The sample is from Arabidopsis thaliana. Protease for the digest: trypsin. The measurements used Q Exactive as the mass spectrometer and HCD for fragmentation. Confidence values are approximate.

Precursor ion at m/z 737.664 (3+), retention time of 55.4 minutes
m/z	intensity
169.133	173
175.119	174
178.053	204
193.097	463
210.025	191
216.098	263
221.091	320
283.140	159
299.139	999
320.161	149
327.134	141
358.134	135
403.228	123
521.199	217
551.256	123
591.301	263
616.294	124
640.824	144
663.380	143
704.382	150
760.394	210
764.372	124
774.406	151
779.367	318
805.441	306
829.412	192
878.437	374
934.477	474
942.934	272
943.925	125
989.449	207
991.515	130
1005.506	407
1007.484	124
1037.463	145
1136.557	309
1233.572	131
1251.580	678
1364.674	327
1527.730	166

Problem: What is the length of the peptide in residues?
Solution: It has 18 residues.

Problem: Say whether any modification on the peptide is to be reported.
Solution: Affirmative: carbamidomethylation on C15.

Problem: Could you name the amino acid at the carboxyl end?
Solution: Arginine (R).

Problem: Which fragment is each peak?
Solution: y1 +R 175.119, y4 +C(cam)QK 591.301, y5 +L 704.382, y6 +T 805.441, y6^2 403.228, y7 +E 934.477, y8 +A 1005.506, y9 +M 1136.557, y10 +D 1251.580, y11 +I 1364.674, y12 +Y 1527.730, y12^2 764.372, y16^2 942.934, b2 +YY 327.134, y10-H2O 1233.572, a2 299.139, int. YG-CO 193.097, int. YG 221.091, int. GGNE 358.134

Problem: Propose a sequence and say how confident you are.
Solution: YYGGNEYIDMAETLC(cam)QKR
Probability correct: 0.99
Alternatives: none close
Probably mixed in: LGEHNIDVLEGNEQFINAAK, charge 3, m/z 737.71; its peaks: b5 551.256, y6 663.380, b7 779.367, b8 878.437, b9 991.515